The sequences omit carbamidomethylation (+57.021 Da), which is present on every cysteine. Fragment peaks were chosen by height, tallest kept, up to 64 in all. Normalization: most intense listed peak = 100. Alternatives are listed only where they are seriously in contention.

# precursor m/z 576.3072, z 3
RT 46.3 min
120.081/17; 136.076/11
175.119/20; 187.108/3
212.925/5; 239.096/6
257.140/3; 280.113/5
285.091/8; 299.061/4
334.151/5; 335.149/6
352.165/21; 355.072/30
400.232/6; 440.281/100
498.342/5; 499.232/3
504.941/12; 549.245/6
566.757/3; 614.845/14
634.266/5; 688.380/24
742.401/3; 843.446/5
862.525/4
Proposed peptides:
1) DVHFAYDPQRPILR (90%)
Calculated mass: 1725.8951 Da
Matched intensity: 72%
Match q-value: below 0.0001
Organism: Brucella abortus
Precursor neutral mass: 1725.900 Da
Ions assigned: 175.119: y(1); 498.342: y(4); 440.281: y(7)²⁺; 614.845: y(10)²⁺; 688.380: y(11)²⁺; 504.941: y(12)³⁺; 352.165: b(3); 499.232: b(4); 862.525: y(7)-NH3; 334.151: b(3)-H2O; 187.108: a(2); 120.081: immonium F; 136.076: immonium Y

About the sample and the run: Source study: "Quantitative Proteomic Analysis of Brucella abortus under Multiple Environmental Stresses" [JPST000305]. Origin (species): Brucella abortus. Cells were washed, sonicated in lysis buffer, then proteins were reduced, alkylated and trypsin-digested in solution. Nano-LC C18, 195 min gradient, Q Exactive HF, data-dependent top-15 HCD, label-free quantification with Proteome Discoverer/SEQUEST. Experimental condition: strain: 104-M; material: cells. Protease used: trypsin.